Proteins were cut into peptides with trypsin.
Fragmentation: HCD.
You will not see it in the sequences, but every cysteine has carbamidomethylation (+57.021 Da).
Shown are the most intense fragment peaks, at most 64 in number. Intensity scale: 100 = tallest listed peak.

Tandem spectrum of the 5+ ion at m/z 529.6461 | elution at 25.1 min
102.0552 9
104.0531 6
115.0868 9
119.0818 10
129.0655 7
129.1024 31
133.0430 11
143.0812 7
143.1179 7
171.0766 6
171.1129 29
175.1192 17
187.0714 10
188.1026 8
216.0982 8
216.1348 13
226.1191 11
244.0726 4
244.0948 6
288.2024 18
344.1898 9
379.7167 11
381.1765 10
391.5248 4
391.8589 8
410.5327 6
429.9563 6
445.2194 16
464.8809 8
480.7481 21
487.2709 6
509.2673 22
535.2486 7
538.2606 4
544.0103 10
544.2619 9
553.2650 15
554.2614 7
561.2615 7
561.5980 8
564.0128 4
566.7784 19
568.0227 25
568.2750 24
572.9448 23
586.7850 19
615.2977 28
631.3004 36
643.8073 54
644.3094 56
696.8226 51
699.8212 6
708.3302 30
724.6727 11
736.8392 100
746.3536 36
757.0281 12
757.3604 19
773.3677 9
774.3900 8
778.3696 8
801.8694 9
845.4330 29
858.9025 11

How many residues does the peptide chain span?
The peptide is 22 residues long.

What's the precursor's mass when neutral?
2643.194 Da, the result of (m/z minus 1.00728) times 5.

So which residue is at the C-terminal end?
Arginine, R.

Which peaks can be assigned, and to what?
- y1+ +R, 175.1192
- y5++, 344.1898
- y7++ +SD, 445.2194
- y8++ +K, 509.2673
- y9++ +D, 566.7784
- y10++ +E, 631.3004
- y11++ +M, 696.8226
- y11+++, 464.8809
- y12++ +V, 746.3536
- y14++ +PQ, 858.9025
- y14+++, 572.9448
- y18+++, 724.6727
- y19+++ +P, 757.0281
- b2+ +NT, 216.0982
- y13-NH3++, 801.8694
- a2+, 188.1026
- internal PPKDD, 553.2650
- immonium E, 102.0552
- immonium M, 104.0531
- immonium C(cam), 133.0430
- y19+++ 13C, 757.3604

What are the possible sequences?
NTCPPKDDPQVMEDKSDRPVCR
Certainty: 0.99
Alternative assignments: none

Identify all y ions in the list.
y1, y5, y7, y8, y9, y10, y11, y12, y14, y18 and y19.

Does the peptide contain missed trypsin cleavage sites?
The count is 2, after K6 and K15.